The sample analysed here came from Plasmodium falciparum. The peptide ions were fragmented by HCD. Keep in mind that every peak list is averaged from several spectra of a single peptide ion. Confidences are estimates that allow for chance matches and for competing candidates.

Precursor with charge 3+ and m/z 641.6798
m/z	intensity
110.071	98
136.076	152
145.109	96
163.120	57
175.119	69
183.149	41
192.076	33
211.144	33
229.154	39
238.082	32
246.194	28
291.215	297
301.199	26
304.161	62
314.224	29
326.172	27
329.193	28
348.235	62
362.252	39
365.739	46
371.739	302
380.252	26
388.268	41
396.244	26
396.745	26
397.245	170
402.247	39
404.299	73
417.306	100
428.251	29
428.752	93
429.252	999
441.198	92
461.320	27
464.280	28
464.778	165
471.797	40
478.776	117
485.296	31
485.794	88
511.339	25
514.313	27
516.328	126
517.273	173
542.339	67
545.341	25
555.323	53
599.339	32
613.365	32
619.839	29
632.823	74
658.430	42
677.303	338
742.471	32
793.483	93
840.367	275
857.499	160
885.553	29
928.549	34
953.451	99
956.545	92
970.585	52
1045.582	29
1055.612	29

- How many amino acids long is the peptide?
  A total of 14 residues.

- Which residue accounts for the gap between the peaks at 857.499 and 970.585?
  Taking the difference yields 113.086, in agreement with leucine or isoleucine (L/I), residue mass 113.084.

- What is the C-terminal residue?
  R, arginine.

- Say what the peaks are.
  175.119,y1 +R
329.193,y3 +GP
517.273,y5 +ST
677.303,y6 +C(cam)
840.367,y7 +Y
953.451,y8 +L
417.306,b1 +(itraq4)-K(itraq4)
314.224,b3^2 +PL
742.471,b4 +D
371.739,b4^2
857.499,b5 +D
429.252,b5^2
970.585,b6 +I
485.794,b6^2
542.339,b7^2 +L
183.149,int(PL-28)
211.144,int(PL)
326.172,int(PLD)
441.198,int(PLDD)
136.076,imm. Y
145.109,cleaved tag

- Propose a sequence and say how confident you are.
  (itraq4)-K(itraq4)PLDDILYC(cam)STGPR 99%

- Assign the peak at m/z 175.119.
  The annotation at m/z 175.119 is y1, which stands for the last residue (R), charge 1+.